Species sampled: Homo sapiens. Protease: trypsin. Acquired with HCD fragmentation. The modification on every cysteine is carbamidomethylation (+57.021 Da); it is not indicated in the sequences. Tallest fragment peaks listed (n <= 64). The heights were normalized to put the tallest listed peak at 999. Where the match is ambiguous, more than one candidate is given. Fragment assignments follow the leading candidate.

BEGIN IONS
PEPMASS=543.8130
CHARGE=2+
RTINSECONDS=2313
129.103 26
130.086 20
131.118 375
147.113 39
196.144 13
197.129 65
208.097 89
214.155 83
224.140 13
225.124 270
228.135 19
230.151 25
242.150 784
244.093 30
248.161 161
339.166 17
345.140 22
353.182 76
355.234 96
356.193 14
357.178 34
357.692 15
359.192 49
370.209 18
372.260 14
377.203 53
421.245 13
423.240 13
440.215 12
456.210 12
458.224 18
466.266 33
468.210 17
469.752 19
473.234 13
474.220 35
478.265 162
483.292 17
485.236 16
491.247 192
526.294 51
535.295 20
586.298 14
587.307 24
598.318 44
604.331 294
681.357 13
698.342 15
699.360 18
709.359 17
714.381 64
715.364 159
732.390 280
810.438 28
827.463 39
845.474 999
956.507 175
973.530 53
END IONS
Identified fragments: y(1) = 147.113, y(2) = 248.161, y(3) = 377.203, y(4) = 491.247, y(5) = 604.331, y(6) = 732.390, y(7) = 845.474, y(7) 2+ = 423.240, y(8) = 973.530, b(2) = 242.150, b(3) = 355.234, b(4) = 483.292, y(1)-H2O = 129.103, y(1)-NH3 = 130.086, y(2)-H2O = 230.151, y(3)-H2O = 359.192, y(4)-H2O = 473.234, y(4)-NH3 = 474.220, y(5)-NH3 = 587.307, y(6)-H2O = 714.381, y(6)-NH3 = 715.364, y(6)-H2O 2+ = 357.692, y(7)-H2O = 827.463, y(8)-NH3 = 956.507, y(8)-H2O 2+ = 478.265, b(2)-H2O = 224.140, b(2)-NH3 = 225.124, b(4)-NH3 = 466.266, a(2) = 214.155, parent-NH3 2+ = 535.295, int. LN = 228.135, int. NE = 244.093, int. LNE-H2O = 339.166, int. NET = 345.140, int. QLN = 356.193, int. LNE = 357.178, int. QLQ = 370.209, int. LNET = 458.224, int. QLNE = 485.236
ID: LQLQLNETK, probability 0.99
Mods: none
Monoisotopic mass: 1085.6081 Da
Explained intensity: 83%
Backbone bonds with an ion: 8 of 8
Species: Homo sapiens
Precursor neutral mass: 1085.611 Da